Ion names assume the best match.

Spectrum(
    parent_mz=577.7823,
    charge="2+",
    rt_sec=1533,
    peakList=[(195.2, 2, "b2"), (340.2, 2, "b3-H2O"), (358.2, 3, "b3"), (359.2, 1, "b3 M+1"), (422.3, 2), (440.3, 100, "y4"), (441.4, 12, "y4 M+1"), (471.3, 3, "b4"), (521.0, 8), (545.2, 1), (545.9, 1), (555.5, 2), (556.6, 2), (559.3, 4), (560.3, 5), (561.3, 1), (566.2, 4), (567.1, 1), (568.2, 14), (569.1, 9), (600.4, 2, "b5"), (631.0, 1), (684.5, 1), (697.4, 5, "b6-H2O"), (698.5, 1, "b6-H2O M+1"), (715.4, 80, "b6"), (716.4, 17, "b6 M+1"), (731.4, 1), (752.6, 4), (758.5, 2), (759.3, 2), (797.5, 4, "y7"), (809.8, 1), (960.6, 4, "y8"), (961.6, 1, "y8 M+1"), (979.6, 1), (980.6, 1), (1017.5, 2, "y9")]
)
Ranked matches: {"HGYLEDPPAR": "99%"}
Mods: none
Elemental formula: C51H75N15O16
Calculated monoisotopic mass: 1153.5516 Da
Explained intensity: 77%
Peptide ends: one end was not made by the enzyme
Order not shown by the fragments: P7-R10

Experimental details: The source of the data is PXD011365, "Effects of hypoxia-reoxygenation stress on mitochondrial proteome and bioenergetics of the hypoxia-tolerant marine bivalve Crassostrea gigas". Species: Magallana gigas. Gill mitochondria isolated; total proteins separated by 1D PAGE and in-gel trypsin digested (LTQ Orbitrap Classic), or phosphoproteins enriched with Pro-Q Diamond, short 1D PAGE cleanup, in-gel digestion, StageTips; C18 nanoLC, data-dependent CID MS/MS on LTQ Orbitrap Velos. Conditions of this sample: material: gill mitochondria. Peptides were produced with trypsin as the protease. Precursors were fragmented using CID. MS2 resolution: low (0.5 m/z tolerance).